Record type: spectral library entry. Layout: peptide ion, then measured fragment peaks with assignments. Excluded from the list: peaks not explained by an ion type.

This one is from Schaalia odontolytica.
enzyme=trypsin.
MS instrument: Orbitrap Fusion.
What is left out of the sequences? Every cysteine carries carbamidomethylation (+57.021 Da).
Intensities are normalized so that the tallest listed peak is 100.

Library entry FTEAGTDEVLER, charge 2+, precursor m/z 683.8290
120.081 14 imm F
175.119 7 y1+
221.128 18 a2+
231.115 17 b2-H2O+
249.123 12 b2+
302.133 2 internal-TEA
360.155 13 b3-H2O+
378.165 4 b3+
417.245 7 y3+
516.314 2 y4+
645.357 17 y5+
760.383 17 y6+
861.430 22 y7+
900.442 6 y8-H2O+
918.452 100 y8+
971.480 7 y9-H2O+
989.489 84 y9+
1100.520 13 y10-H2O+
1118.531 62 y10+
1201.573 3 y11-H2O+
1219.579 8 y11+
Conf.: 99%

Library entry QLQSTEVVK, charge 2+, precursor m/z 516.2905
129.102 14 y1-H2O+
130.086 11 y1-NH3+
147.113 26 y1+
214.155 19 a2+
224.138 11 b2-H2O+
225.122 12 b2-NH3+
246.180 18 y2+
353.181 17 b3-NH3+
417.200 10 internal-STEV
662.370 100 y6+
669.318 29 b6-H2O+
768.386 40 b7-H2O+
772.416 31 y7-H2O+
773.405 59 y7-NH3+
790.429 66 y7+
867.449 18 b8-H2O+
903.514 9 y8+
Conf.: 99%